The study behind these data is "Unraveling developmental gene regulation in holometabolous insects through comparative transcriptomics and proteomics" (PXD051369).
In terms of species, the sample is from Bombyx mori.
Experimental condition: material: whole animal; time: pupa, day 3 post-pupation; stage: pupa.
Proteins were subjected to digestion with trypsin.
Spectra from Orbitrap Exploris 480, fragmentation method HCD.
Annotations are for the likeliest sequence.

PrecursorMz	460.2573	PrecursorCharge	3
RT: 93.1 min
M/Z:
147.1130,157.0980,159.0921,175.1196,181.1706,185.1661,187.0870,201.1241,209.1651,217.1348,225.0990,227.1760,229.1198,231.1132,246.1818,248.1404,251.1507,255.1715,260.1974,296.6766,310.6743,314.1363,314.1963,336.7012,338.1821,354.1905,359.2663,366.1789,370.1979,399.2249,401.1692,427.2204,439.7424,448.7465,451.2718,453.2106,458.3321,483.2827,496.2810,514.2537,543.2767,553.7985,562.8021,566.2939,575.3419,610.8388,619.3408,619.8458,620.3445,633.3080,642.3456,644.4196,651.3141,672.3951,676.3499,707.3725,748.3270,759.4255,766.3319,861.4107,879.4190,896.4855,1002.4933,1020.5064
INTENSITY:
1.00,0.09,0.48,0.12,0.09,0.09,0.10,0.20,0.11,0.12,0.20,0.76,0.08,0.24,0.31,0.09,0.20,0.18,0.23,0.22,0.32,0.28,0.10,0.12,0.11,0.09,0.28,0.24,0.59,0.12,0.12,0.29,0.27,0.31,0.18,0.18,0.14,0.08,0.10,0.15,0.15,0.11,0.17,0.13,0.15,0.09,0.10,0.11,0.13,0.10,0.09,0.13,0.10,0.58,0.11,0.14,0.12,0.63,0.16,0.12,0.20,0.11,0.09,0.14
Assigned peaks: y1 = 147.1130, ID-CO internal = 201.1241, HS internal = 225.0990, a2 = 227.1760, ID internal = 229.1198, y2 = 246.1818, LH internal = 251.1507, b2 = 255.1715, b5(2+) = 310.6743, PSE internal = 314.1363, y6(2+) = 336.7012, LHS internal = 338.1821, b6(2+) = 354.1905, y3 = 359.2663, DLH internal = 366.1789, b3 = 370.1979, SPSE internal = 401.1692, PSEI internal = 427.2204, y8-H2O(2+) = 439.7424, y8(2+) = 448.7465, DLHS internal = 453.2106, b4 = 483.2827, y9-H2O(2+) = 496.2810, y10-H2O(2+) = 553.7985, y10(2+) = 562.8021, y5 = 575.3419, y11(2+) = 619.3408, y11(2+) iso1 = 619.8458, b5 = 620.3445, y6 = 672.3951, b6 = 707.3725, y7 = 759.4255, y8 = 896.4855, b9-H2O = 1002.4933, b9 = 1020.5064
Peptide: [+42.0106]-VIDLHSPSEIVK
Confidence in the match: 0.85
Molecular formula: C62H103N15O20; Bond coverage: 10 of 11; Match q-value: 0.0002; From protein: Small ribosomal subunit protein uS10 (RpS20, Q5UAM2); Protein positions: 92-103; Organism: Bombyx mori